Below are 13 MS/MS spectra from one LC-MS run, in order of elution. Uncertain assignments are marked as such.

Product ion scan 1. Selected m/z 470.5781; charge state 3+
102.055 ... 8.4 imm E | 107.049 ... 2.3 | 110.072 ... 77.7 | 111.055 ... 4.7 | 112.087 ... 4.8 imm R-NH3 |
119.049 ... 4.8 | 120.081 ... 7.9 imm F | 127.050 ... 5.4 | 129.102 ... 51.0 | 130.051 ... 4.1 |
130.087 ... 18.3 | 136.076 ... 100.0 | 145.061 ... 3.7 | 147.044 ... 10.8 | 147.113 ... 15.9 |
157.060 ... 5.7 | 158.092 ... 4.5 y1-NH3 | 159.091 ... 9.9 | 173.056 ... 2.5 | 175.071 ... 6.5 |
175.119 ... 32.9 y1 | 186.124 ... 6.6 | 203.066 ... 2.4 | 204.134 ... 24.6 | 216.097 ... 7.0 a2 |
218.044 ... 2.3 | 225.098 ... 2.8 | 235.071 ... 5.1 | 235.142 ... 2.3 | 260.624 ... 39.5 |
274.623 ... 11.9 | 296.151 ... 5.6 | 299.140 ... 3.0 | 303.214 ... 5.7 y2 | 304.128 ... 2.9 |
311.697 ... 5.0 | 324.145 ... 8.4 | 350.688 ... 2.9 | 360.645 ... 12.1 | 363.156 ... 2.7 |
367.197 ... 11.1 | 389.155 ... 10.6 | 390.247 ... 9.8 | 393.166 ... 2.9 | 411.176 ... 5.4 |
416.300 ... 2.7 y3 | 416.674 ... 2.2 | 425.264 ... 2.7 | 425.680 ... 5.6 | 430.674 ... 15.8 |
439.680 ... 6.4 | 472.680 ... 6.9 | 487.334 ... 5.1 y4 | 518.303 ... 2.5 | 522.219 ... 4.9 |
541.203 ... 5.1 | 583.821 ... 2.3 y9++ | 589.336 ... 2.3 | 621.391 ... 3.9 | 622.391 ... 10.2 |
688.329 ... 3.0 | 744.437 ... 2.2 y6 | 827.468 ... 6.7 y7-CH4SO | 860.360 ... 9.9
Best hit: NEFKM(+15.99)EQALKR (0.90)

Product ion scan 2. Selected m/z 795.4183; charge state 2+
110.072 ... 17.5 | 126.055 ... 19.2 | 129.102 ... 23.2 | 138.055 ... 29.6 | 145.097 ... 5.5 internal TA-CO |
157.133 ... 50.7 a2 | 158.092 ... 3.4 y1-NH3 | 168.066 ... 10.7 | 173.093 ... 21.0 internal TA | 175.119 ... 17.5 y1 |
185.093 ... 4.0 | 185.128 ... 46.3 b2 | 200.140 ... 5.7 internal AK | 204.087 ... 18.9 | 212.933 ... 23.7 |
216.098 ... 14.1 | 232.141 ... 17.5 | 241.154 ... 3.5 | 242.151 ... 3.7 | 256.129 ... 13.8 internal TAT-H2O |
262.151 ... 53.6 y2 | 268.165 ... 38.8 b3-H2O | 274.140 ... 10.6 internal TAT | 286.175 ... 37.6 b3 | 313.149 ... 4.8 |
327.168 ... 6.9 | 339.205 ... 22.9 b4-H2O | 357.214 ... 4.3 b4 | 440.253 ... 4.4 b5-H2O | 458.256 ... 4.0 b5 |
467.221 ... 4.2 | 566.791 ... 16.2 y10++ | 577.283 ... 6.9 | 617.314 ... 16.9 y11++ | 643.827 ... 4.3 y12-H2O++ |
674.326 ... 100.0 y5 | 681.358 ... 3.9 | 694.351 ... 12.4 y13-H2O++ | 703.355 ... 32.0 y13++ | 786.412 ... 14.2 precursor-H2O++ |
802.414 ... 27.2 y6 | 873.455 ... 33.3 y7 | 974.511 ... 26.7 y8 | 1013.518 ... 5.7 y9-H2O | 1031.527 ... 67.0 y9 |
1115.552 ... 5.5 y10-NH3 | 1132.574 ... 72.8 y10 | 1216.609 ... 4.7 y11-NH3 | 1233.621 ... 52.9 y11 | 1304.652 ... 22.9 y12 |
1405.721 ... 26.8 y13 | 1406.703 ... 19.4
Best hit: AITATTGTAKPWESR (0.99)

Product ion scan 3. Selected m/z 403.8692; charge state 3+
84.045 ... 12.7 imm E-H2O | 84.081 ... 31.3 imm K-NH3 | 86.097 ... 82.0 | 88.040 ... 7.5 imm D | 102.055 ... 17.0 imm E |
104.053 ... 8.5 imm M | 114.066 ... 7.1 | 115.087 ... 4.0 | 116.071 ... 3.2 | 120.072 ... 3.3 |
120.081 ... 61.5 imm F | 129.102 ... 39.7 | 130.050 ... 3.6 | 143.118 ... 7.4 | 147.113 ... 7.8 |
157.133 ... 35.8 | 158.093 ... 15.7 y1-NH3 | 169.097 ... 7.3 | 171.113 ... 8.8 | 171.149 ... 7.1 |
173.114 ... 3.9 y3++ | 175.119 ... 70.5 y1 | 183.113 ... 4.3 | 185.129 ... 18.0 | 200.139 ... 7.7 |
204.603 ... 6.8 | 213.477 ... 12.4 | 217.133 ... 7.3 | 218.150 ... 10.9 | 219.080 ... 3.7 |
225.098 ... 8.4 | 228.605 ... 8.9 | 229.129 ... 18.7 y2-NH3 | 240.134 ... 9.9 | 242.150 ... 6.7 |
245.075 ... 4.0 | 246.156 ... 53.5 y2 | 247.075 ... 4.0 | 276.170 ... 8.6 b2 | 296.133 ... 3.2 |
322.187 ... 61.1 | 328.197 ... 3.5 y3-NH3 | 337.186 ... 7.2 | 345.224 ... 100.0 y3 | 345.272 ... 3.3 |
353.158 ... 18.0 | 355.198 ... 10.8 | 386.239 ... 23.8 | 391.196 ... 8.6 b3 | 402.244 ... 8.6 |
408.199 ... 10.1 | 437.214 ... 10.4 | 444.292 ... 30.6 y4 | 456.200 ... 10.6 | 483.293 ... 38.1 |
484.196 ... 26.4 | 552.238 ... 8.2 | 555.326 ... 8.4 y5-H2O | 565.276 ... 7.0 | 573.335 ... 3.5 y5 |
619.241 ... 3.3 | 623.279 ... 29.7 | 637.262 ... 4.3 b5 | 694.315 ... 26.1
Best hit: FKDMDEVVAR (0.99)
Probably co-isolated: SHAGMPFPPAAK, 3+, precursor 404.21. Ions: 147.113 is y1, 218.150 is y2, 225.098 is b2, 296.133 is b3, 353.158 is b4, 386.239 is y4, 483.293 is y5, 484.196 is b5

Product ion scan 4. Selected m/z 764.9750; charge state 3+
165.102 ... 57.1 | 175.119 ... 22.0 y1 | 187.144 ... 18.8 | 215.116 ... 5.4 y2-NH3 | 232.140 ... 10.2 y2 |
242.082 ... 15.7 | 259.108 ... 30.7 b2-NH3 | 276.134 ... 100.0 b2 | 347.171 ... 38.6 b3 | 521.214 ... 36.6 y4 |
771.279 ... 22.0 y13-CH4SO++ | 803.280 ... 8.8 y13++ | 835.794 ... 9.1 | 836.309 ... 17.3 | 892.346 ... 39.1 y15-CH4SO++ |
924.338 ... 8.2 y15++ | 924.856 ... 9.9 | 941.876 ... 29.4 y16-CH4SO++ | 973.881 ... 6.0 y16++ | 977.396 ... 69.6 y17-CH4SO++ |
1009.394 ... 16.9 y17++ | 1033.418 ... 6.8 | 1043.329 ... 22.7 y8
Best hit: FQAVLEGSRM(+15.99)DC(+57.02)SC(+57.02)DC(+57.02)EGR (0.90)

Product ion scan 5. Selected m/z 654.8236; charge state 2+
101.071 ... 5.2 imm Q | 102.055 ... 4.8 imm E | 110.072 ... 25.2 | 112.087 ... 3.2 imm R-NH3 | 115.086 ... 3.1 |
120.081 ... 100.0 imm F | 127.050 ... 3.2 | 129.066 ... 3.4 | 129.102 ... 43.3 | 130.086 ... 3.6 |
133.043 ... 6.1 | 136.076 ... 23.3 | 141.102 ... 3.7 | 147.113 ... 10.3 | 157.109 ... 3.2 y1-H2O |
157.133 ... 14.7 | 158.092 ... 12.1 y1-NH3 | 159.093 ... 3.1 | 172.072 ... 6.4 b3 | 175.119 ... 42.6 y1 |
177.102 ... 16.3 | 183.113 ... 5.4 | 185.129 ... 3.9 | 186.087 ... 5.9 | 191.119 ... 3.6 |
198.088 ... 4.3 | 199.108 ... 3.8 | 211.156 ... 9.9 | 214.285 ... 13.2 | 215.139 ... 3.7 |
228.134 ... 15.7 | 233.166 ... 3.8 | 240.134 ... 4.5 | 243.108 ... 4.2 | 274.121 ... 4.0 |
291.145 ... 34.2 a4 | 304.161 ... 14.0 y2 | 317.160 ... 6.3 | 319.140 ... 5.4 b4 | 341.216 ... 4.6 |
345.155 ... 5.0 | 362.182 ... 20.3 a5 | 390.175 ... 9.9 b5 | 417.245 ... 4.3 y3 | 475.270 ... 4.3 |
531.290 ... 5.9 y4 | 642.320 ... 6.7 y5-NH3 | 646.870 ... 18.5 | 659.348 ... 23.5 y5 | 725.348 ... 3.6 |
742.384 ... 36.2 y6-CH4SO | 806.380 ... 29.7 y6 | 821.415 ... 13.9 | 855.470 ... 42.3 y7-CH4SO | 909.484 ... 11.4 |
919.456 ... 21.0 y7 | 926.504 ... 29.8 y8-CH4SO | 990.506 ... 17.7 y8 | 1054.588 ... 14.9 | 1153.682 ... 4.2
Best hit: GGGFALM(+15.99)QNIER (0.99)

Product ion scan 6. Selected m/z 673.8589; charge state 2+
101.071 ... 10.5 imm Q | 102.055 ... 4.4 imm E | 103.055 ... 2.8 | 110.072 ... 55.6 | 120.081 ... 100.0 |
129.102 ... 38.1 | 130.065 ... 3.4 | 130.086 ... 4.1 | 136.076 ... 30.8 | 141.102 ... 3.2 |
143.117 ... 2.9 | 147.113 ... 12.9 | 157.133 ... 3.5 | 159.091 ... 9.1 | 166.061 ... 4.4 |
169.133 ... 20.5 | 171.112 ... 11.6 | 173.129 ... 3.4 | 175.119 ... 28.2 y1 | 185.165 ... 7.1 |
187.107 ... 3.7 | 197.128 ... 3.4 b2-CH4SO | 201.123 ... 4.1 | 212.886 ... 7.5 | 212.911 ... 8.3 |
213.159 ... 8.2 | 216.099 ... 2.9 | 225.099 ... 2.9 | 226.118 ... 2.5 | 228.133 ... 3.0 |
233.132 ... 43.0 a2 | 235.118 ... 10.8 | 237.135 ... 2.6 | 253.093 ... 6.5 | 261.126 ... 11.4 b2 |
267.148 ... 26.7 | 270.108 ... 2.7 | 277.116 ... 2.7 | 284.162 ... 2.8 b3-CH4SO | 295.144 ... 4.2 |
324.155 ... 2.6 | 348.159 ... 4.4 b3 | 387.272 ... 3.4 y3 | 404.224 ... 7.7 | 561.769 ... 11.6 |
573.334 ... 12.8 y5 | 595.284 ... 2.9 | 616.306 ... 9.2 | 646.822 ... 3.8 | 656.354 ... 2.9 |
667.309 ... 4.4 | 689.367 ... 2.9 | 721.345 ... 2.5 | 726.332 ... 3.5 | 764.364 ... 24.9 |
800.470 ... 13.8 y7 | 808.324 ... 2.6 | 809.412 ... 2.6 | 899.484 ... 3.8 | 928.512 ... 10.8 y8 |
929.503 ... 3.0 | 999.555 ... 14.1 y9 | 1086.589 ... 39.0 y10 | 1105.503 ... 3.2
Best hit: M(+15.99)ISAQNLGEIVR (0.99)

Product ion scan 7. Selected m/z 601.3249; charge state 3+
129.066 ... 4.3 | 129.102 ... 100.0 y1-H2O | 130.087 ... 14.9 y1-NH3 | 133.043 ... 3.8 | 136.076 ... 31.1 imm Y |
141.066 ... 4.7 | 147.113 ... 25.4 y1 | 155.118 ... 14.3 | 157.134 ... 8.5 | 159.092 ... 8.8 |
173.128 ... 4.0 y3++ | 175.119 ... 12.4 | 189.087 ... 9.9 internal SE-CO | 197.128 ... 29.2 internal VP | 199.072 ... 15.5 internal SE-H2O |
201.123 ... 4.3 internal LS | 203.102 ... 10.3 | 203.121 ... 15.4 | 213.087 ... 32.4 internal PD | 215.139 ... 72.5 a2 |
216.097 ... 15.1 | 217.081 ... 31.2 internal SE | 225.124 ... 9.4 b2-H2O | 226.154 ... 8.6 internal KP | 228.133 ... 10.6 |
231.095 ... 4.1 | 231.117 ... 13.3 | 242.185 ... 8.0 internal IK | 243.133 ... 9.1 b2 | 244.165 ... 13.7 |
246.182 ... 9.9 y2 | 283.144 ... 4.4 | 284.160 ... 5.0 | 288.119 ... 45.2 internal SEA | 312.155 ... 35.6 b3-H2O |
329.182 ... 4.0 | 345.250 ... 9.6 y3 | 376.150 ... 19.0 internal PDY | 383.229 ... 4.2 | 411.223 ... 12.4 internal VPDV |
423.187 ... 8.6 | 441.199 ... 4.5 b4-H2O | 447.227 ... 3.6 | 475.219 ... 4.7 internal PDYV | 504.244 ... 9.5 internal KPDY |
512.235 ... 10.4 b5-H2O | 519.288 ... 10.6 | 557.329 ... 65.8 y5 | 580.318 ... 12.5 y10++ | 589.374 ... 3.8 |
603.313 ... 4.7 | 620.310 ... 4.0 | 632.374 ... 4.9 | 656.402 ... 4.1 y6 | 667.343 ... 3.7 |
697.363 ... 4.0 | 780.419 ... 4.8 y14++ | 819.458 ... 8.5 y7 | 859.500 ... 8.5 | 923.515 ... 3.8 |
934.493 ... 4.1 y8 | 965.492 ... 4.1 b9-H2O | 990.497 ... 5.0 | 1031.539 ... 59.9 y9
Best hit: ELSEAIKPDYVPDVVK (0.99)

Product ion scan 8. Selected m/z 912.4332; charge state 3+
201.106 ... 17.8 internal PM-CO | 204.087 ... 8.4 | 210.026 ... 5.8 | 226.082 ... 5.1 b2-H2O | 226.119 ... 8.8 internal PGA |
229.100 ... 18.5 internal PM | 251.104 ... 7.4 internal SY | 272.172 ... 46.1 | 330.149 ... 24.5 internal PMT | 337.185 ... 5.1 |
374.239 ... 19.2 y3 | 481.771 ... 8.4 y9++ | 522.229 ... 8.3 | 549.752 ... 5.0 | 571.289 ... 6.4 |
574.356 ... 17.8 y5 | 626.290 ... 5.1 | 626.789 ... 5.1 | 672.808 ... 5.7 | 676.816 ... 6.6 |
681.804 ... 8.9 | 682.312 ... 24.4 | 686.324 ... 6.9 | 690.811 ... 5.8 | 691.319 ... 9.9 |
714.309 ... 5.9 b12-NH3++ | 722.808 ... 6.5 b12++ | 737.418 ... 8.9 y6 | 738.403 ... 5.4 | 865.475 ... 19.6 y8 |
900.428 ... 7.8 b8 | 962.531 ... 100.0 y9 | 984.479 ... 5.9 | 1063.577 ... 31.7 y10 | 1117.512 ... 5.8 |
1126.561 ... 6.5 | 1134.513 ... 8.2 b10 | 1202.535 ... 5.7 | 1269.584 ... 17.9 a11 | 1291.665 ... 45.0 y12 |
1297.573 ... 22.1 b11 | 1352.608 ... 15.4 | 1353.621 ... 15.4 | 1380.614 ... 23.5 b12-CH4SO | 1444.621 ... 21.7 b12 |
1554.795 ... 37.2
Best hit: ENKGDRAEFSYM(+15.99)PMTPGAYSINIK (0.90)

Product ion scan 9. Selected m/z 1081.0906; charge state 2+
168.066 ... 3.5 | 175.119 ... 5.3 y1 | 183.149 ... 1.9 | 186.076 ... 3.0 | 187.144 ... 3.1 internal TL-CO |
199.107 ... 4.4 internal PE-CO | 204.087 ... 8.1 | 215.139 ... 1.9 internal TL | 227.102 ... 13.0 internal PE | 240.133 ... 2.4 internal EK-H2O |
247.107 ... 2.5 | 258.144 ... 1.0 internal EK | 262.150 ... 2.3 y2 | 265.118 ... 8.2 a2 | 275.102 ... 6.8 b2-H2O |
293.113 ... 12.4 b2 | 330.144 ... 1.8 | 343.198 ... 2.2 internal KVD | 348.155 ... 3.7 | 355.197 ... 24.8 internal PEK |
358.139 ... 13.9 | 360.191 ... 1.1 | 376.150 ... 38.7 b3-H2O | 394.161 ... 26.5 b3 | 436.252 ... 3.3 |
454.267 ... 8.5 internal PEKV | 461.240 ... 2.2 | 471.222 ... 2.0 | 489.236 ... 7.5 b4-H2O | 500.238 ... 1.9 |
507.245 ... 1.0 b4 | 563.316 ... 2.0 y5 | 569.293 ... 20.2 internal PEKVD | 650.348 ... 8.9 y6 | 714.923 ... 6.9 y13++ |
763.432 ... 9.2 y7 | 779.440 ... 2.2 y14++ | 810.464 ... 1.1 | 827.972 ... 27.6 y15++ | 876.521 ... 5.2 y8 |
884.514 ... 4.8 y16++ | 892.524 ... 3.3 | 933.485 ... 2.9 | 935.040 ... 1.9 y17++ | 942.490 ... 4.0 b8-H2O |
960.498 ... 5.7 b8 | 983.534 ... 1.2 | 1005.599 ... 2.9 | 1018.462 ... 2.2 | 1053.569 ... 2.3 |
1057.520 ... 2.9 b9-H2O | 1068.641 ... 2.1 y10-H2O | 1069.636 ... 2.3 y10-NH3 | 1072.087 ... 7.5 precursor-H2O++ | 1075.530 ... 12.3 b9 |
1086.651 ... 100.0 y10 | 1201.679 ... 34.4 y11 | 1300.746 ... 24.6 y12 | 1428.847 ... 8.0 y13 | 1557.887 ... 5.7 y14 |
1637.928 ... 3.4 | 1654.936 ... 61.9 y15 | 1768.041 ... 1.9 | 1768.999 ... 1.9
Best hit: EYTLPEKVDPLLLSSTLSR (0.99)

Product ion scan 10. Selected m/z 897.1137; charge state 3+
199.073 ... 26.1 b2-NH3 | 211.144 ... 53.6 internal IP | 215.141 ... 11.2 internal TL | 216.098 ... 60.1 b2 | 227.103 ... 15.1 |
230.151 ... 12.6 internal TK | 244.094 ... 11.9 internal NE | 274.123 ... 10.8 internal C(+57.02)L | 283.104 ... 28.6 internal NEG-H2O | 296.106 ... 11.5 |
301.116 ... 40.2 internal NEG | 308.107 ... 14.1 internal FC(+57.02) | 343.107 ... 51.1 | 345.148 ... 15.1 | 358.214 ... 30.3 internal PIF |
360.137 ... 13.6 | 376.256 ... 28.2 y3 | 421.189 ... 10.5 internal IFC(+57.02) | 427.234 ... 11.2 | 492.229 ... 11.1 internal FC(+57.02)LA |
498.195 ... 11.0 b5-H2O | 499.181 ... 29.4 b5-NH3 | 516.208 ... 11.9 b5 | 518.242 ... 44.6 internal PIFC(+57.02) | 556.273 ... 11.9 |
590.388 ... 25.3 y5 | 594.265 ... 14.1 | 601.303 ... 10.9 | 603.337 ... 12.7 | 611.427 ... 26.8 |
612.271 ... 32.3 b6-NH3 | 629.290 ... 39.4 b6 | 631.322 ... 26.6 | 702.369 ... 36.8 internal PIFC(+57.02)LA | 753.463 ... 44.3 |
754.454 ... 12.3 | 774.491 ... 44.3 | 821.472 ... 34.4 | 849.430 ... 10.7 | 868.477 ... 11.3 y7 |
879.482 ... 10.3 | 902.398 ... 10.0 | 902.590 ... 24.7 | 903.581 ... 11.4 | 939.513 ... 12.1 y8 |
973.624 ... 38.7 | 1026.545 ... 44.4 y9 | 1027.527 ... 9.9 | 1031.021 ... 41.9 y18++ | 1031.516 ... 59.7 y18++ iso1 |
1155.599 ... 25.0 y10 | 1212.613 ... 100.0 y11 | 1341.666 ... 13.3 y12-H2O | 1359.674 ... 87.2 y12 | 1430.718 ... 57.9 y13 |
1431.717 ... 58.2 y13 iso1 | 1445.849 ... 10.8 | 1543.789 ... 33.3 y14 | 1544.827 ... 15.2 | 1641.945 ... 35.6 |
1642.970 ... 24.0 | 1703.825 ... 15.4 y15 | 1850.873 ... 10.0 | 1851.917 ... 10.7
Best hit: TNEGNIPIFC(+57.02)LAFGESADYTLTKK (0.99)

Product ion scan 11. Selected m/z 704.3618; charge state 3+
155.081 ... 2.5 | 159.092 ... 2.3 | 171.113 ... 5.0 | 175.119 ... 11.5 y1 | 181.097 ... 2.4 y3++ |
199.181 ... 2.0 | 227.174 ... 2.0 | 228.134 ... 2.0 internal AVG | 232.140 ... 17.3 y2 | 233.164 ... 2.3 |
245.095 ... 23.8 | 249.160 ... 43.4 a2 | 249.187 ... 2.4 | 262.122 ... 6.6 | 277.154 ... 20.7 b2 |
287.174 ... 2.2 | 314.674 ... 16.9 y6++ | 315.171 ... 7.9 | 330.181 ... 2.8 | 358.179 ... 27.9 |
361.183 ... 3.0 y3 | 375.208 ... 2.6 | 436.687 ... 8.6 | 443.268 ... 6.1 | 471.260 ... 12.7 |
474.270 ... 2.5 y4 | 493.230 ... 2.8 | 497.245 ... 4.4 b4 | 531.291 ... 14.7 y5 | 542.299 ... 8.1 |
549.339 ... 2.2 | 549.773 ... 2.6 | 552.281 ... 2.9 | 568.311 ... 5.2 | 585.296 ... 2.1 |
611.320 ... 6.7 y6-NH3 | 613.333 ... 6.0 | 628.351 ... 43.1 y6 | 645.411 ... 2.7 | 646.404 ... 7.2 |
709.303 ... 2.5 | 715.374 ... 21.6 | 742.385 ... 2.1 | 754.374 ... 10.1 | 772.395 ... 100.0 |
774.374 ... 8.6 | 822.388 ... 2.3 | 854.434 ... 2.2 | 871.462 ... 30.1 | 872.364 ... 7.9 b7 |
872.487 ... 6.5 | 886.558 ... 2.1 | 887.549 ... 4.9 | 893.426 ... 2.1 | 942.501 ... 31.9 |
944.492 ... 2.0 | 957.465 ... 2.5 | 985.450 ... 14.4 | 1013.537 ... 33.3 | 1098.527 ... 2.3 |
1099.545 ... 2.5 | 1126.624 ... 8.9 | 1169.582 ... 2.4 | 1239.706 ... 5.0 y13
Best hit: LYYGMPM(+15.99)SLAAVGLPGLEGR (0.45); else LYYGM(+15.99)PMSLAAVGLPGLEGR (0.20); else LYYGMPM(+15.99)LSAAVGLPGLEGR (0.20)

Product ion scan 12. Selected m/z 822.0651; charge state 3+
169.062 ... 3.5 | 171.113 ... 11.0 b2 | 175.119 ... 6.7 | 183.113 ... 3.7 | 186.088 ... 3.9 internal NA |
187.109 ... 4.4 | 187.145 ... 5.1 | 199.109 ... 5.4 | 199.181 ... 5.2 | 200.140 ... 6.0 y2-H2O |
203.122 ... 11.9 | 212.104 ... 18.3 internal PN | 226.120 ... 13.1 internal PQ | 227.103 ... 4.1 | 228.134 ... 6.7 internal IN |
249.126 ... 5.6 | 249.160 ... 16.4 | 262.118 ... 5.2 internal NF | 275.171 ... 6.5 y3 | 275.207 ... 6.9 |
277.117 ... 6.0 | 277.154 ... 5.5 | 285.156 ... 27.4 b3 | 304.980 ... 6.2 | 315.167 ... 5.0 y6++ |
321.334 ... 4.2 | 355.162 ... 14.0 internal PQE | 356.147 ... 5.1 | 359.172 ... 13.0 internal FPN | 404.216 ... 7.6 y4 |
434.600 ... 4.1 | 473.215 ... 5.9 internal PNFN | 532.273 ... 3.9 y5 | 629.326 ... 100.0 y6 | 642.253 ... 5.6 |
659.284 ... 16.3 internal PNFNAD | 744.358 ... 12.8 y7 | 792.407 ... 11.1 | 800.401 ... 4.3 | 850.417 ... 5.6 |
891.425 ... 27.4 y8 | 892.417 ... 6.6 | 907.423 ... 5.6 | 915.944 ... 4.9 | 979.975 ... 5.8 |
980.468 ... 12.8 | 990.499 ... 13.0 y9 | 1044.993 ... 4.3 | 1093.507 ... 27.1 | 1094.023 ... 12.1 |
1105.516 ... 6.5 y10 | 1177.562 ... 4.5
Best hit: GINLGDVFPNFNADVFDPQEGAK (0.90)

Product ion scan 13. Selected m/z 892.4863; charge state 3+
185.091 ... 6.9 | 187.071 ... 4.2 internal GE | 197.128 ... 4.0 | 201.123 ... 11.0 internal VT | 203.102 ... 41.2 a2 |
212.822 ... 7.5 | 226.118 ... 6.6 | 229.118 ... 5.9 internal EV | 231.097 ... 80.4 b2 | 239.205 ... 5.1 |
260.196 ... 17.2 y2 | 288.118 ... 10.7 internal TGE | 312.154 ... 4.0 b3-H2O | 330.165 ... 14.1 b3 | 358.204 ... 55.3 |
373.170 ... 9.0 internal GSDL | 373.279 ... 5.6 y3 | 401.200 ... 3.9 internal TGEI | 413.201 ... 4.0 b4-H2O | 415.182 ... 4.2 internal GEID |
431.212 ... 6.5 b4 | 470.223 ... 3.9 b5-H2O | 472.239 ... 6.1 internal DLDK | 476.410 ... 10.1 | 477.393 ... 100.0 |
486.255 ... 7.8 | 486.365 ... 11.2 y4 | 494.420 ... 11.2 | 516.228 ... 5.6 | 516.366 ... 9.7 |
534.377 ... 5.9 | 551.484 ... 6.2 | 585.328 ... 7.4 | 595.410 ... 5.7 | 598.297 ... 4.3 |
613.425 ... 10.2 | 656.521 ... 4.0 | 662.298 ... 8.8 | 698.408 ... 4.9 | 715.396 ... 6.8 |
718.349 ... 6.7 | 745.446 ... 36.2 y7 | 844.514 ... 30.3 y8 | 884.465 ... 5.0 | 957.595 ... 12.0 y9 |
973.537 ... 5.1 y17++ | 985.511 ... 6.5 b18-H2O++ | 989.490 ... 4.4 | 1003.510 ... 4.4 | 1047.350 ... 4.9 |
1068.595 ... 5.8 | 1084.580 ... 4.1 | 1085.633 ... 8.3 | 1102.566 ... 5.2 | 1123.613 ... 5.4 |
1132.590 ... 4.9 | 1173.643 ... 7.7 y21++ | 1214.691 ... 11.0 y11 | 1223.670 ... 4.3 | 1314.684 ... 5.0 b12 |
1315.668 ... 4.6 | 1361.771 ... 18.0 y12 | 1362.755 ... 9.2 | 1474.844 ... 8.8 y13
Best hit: TEVTGEIDLDKLFEQLVGSDLILK (0.99)

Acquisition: The sample analysed here came from Dreissena polymorpha. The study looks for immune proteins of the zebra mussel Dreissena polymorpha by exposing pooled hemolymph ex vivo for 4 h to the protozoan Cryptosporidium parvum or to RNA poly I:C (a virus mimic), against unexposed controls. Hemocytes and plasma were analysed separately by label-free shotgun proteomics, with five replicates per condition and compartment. The sample was digested using trypsin. The mass spectrometer was Q Exactive HF.